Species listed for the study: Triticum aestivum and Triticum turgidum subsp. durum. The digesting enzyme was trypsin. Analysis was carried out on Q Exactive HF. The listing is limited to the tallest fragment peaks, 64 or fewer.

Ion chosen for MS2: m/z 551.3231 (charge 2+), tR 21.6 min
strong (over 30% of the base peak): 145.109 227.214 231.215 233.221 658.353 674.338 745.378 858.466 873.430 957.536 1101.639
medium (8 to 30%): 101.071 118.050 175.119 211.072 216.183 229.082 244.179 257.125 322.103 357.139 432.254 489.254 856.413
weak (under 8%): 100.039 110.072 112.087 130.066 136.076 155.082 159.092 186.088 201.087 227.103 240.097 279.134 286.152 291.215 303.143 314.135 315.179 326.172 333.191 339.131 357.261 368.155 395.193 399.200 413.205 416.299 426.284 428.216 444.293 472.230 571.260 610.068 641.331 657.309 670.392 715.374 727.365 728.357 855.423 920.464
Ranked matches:
  [iTRAQ4plex]-VISPEVSAR, probability 99%
Theoretical neutral mass: 1100.6312 Da | Matched intensity: 48% | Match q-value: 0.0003 | Measured neutral mass: 1100.632 Da | Order not shown by the fragments: P4-E5, S7-A8
Marked peaks:
  175.12 y1
  333.19 y3
  432.25 y4
  658.35 y6
  745.38 y7
  858.47 y8
  244.18 b1
  357.26 b2
  444.29 b3
  670.39 b5
  315.18 y3-H2O
  641.33 y6-NH3
  727.37 y7-H2O
  728.36 y7-NH3
  426.28 b3-H2O
  216.18 a1
  416.30 a3
  1101.64 parent
  314.14 internal SPE
  326.17 internal PEV
  413.21 internal SPEV
  112.09 imm(R-NH3)
  145.11 whole tag